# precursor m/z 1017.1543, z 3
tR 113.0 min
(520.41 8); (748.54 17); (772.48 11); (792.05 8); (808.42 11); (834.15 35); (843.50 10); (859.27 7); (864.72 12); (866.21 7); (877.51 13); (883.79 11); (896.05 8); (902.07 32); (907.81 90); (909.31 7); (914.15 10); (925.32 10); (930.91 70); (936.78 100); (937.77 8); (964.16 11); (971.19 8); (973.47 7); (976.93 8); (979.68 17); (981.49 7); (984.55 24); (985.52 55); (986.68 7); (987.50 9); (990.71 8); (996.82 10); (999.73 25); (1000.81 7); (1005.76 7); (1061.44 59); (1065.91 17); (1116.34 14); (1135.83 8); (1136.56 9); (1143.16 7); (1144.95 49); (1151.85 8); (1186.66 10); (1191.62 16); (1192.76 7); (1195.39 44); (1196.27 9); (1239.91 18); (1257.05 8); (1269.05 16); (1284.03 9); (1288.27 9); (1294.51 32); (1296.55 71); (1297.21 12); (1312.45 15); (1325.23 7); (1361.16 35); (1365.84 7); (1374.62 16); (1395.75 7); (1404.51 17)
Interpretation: LESPSFTGTGDTEIAHATEDLENNGSK[TMT6plex] (99%)
Mods: a TMT 6/10/11-plex tag on K27 | Elemental formula: C125[13C]4H202N33[15N]O51 | Intensity explained: 40% | Bond coverage: 15 of 26 | Protein match: RNA cytosine C(5)-methyltransferase NSUN2 (NSUN2, Q08J23) | Position in protein: 471-497 | Order not shown by the fragments: L1-E2, G10-E13, I14-A15, H16-D20, S26-K27
Labelled peaks: 520.41 = y_3, 748.54 = y_5, 877.51 = y_6, 990.71 = y_7, 772.48 = y_12^2, 864.72 = y_14^2, 1065.91 = y_18^2, 1116.34 = y_19^2, 1144.95 = y_20^2, 1195.39 = y_21^2, 1269.05 = y_22^2, 1312.45 = y_23^2, 907.81 = y_24^3, 1404.51 = y_25^2, 936.78 = y_25^3, 1151.85 = b_22^2, 1294.51 = b_25^2, 964.16 = b_19-18^2, 979.68 = y_16^2 or y_26^3

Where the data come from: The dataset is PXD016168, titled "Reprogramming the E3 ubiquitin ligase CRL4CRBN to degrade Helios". The sample was taken from Homo sapiens. Sample details: run type: fraction series; strain: Jurkat; material: cells; health: T-cell acute lymphoblastic leukemia cell line; time: 4 hours; tmt channels: vehicle (DMSO) x3, ALV1 1 µM, ALV2 1 µM; fraction: 14. Digestion enzyme: trypsin. Spectra from Orbitrap Fusion Lumos, fragmentation method CID. Fragment m/z values are accurate only to about 0.5.